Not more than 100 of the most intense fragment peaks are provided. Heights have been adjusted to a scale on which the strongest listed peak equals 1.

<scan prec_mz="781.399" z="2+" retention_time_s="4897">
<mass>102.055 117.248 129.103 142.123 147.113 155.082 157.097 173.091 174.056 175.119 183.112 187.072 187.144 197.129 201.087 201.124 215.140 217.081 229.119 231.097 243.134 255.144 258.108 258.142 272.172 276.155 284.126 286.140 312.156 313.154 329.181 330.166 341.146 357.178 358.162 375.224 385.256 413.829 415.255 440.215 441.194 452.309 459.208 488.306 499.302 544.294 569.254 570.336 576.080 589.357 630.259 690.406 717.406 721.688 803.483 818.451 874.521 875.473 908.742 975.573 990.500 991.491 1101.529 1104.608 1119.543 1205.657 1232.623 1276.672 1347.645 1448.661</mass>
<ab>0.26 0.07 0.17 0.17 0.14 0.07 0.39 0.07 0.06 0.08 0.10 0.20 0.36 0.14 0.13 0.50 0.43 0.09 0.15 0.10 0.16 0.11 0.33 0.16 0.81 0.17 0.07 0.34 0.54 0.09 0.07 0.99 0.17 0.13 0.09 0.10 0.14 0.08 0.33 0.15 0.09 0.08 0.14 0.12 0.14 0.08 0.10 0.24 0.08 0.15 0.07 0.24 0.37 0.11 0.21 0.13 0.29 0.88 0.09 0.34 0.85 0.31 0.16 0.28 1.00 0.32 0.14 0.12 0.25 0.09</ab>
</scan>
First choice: ITDIEN[Deamidated]GTFANIPR
Confidence: 0.99
Order not fixed by the main ion series: I1-T2
Fragment ions: 102.055 (imm E), 175.119 (y1), 187.144 (a2), 197.129 (b2-H2O), 201.124 (internal DI-CO), 215.140 (b2), 217.081 (internal TD), 229.119 (internal DI), 243.134 (internal IE), 255.144 (y2-NH3), 272.172 (y2), 312.156 (b3-H2O), 330.166 (b3), 358.162 (internal DIE), 385.256 (y3), 459.208 (internal TDIE), 499.302 (y4), 570.336 (y5), 717.406 (y6), 818.451 (y7), 875.473 (y8), 990.500 (y9), 1101.529 (y10-H2O), 1119.543 (y10), 1232.623 (y11), 1347.645 (y12)

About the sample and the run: Sample source (organism): Mus musculus. Skin fractionated by sequential buffers; 10 µg soluble protein or 5 mg pellet reduced, alkylated, PNGase-F deglycosylated, Lys-C/trypsin digested, C18 desalted; LC-MS/MS on Q Exactive HF. Enzymatic digestion was performed using trypsin. Acquisition instrument: Q Exactive HF.